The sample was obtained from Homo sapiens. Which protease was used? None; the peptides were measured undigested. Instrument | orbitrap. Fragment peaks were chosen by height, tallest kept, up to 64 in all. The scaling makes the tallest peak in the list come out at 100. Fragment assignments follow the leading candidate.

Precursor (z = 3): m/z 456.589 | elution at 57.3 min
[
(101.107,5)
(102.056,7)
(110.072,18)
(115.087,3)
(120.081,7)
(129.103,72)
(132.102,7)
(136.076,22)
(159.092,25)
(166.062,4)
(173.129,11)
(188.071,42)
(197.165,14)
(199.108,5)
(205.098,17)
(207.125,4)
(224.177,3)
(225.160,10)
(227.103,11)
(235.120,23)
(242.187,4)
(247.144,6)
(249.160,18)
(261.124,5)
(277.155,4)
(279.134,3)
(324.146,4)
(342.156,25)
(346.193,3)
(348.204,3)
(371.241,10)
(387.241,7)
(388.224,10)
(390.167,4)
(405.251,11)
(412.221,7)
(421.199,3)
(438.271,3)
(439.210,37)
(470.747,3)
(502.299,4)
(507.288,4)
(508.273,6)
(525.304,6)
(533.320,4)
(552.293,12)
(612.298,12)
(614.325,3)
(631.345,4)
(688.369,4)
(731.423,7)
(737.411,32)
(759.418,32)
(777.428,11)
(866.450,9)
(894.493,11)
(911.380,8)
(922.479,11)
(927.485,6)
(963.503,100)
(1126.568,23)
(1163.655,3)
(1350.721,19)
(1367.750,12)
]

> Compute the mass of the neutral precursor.
1366.745 Da, calculated as (m/z − 1.00728) × 3.

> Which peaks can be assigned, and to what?
205.098 (y1 +W); 342.156 (y2 +H); 439.210 (y3 +P); 552.293 (y4 +L); 737.411 (y6 +GK); 866.450 (y7 +E); 963.503 (y8 +P); 1126.568 (y9 +Y); 242.187 (b2 +KL); 405.251 (b3 +Y); 502.299 (b4 +P); 631.345 (b5 +E); 688.369 (b6 +G); 1163.655 (b10); 324.146 (y2-H2O); 421.199 (y3-H2O); 224.177 (b2-H2O); 225.160 (b2-NH3); 387.241 (b3-H2O); 388.224 (b3-NH3); 614.325 (b5-NH3); 101.107 (a1); 1367.750 (precursor); 199.108 (int PE-CO); 207.125 (int PH-CO); 227.103 (int PE); 235.120 (int PH); 249.160 (int LY-CO); 261.124 (int YP); 277.155 (int LY); 348.204 (int LPH); 390.167 (int YPE); 412.221 (int PEGK); 525.304 (int PEGKL); 102.056 (imm E); 110.072 (imm H); 136.076 (imm Y); 159.092 (imm W)

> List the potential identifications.
#1 KLYPEGKLPHW | very strong, 99%